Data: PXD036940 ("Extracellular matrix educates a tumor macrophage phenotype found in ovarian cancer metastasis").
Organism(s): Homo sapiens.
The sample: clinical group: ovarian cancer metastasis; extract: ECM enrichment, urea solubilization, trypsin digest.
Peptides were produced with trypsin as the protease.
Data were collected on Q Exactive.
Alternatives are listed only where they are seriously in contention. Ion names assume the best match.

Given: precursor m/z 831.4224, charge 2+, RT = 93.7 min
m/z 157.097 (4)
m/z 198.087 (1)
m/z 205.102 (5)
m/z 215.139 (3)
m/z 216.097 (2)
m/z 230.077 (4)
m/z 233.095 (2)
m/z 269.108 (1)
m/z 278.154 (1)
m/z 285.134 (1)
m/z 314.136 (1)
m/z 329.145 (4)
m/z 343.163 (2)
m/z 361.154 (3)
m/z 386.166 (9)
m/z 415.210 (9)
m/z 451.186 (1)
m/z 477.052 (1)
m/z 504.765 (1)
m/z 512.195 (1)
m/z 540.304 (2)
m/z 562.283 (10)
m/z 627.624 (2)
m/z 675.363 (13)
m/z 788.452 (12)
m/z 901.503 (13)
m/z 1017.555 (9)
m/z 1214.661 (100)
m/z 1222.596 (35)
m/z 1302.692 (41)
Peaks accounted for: y2 278.154 | y3 415.210 | y4 562.283 | y5 675.363 | y6 788.452 | y10 1214.661 | b2 233.095 | b3 361.154 | a2 205.102 | int. QS-18 198.087 | int. QS 216.097 | int. HM 269.108 | int. FH 285.134 | int. PTD 314.136 | int. PTDIL 540.304
Peptide: TMQSPTDILLFHMK (prob. 99%)
Modifications: none | Monoisotopic mass: 1660.8317 Da | Error: -0.9 ppm | Bonds covered: 8 of 13 | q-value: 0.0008 | Observed mass: 1660.830 Da | Peptide ends: one end was not made by the enzyme | Residues the ladder does not order: T1-M2, P5-I8, M13-K14